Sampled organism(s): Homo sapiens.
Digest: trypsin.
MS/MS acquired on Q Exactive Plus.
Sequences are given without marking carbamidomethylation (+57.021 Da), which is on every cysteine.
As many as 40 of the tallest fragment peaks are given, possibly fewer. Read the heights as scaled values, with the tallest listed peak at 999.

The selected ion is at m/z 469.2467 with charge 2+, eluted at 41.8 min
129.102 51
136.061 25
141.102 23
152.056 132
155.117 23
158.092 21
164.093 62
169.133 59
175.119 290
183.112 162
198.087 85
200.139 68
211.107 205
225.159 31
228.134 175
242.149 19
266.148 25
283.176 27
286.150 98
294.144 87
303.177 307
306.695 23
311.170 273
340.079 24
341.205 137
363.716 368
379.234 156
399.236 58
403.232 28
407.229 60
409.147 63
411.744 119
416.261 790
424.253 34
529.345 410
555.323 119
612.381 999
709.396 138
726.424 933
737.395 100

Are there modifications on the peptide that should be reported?
Yes. Modification(s): phosphorylation on T3.

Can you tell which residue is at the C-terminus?
R = arginine.

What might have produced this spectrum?
LNT(+79.97)LLQR - 95%

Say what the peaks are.
175.119 = y1; 303.177 = y2; 416.261 = y3; 529.345 = y4; 228.134 = b2; 409.147 = b3; 158.092 = y1-NH3; 286.150 = y2-NH3; 399.236 = y3-NH3; 612.381 = y5-H3PO4; 306.695 = y5-H3PO4²⁺; 726.424 = y6-H3PO4; 363.716 = y6-H3PO4²⁺; 211.107 = b2-NH3; 311.170 = b3-H3PO4; 424.253 = b4-H3PO4; 200.139 = a2; 242.149 = internal LQ

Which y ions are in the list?
y1, y2, y3 and y4.

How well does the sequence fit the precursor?
The error is -0.6 ppm relative to the theoretical m/z of 469.2470.